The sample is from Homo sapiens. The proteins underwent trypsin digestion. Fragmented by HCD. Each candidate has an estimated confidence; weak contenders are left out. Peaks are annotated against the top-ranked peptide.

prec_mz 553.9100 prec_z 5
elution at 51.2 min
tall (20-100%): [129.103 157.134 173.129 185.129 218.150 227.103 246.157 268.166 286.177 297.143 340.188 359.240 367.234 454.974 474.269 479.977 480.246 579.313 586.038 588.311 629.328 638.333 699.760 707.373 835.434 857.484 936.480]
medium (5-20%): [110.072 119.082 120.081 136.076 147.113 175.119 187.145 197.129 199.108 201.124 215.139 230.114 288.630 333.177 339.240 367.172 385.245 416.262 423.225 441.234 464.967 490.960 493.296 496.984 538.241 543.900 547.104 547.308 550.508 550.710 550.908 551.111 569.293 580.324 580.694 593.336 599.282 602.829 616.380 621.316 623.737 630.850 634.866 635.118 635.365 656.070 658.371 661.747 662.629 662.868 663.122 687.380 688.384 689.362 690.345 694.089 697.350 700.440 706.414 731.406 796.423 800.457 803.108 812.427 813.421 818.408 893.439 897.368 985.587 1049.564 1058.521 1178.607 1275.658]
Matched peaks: 175.119 y1 +R, 246.157 y2 +A, 359.240 y3 +L, 474.269 y4 +D, 588.311 y5 +N, 687.380 y6 +V, 800.457 y7 +L, 857.484 y8 +G, 985.587 y9 +K, 493.296 y9²⁺, 586.038 y15³⁺, 623.737 y16³⁺ +I, 661.747 y17³⁺ +N, 699.760 y18³⁺ +N, 230.114 b2 +TQ, 367.172 b3 +H, 538.241 b5 +NG, 897.368 b8 +MNN, 803.108 b21³⁺, 550.508 precursor-NH3⁵⁺, 110.072 imm. H, 120.081 imm. F, 550.710 precursor-NH3⁵⁺ isotope, 550.908 precursor-NH3⁵⁺ 2nd isotope, 551.111 precursor-NH3⁵⁺ 3rd isotope
Rank 1: TQHNGMNNIIRLFLKKGLVNDLAR, probability 99%
Calculated mass: 2764.5283 Da | From protein: E3 ubiquitin-protein ligase HUWE1 (HUWE1, Q7Z6Z7) | Residues: 2204-2227 | Species: Homo sapiens | Observed mass: 2764.514 Da